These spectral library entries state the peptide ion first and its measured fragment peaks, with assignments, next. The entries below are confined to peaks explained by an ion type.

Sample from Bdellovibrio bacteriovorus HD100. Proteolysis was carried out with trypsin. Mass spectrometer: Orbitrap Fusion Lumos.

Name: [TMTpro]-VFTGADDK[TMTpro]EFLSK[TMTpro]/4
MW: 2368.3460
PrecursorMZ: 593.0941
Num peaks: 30
120.081 33 immonium F
231.112 5 internal-FT-H2O
244.093 3 internal-GAD
249.124 4 internal-FT
269.679 3 y2++
305.214 29 intact tag
359.120 4 internal-GADD
376.287 7 a1+
404.283 37 b1+
451.320 39 y1+
523.357 3 a2+
538.351 100 y2+
548.335 11 internal-DK[TMTpro]
551.351 31 b2+
562.352 8 internal-K[TMTpro]E
651.436 33 y3+
663.361 15 internal-DDK[TMTpro]
677.379 8 internal-DK[TMTpro]E
691.409 4 b4-H2O+
709.420 46 b4+
721.910 27 b8++
780.456 11 b5+
786.431 63 b9++
792.407 10 internal-DDK[TMTpro]E
798.502 10 y4+
859.965 11 b10++
895.481 7 b6+
909.534 1 y5-H2O+
927.548 4 y5+
1010.511 7 b7+
Chance of being right: 99%

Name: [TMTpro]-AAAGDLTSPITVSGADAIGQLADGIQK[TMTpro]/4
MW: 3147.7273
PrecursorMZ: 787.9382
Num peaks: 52
183.149 11 internal-PI-CO
186.087 6 internal-GQ
211.144 6 internal-PI
244.092 8 internal-AGD
281.678 6 y2-NH3++
290.193 5 y2++
294.180 40 internal-PIT-H2O
299.170 9 internal-IGQ
305.213 6 intact tag
312.191 14 internal-PIT
315.129 8 internal-AAGD
331.124 6 internal-SGAD
357.176 5 internal-AGDL
376.251 12 b1+
399.224 5 internal-LTSP
447.288 17 b2+
451.319 63 y1+
518.325 16 b3+
561.368 9 y2-H2O+
562.350 26 y2-NH3+
575.346 11 b4+
579.377 100 y2+
690.373 99 b5+
692.463 10 y3+
749.482 43 y4+
775.464 3 a6+
803.457 40 b6+
846.496 5 y5-H2O+
864.509 39 y5+
886.493 11 b7-H2O+
904.504 42 b7+
935.546 35 y6+
973.525 42 b8-H2O+
991.536 80 b8+
1030.617 2 y7-H2O+
1048.630 13 y7+
1079.608 1 y19++
1159.666 2 y8-NH3+
1173.672 1 a10+
1176.693 2 y8+
1177.691 2 y8+ M+1
1201.672 10 b10+
1215.698 4 y9-H2O+
1233.710 19 y9+
1284.708 3 b11-H2O+
1302.717 2 b11+
1346.794 3 y10+
1383.776 2 b12-H2O+
1401.794 2 b12+
1417.824 1 y11+
1532.856 1 y12+
1660.905 1 y14+
Chance of being right: 99%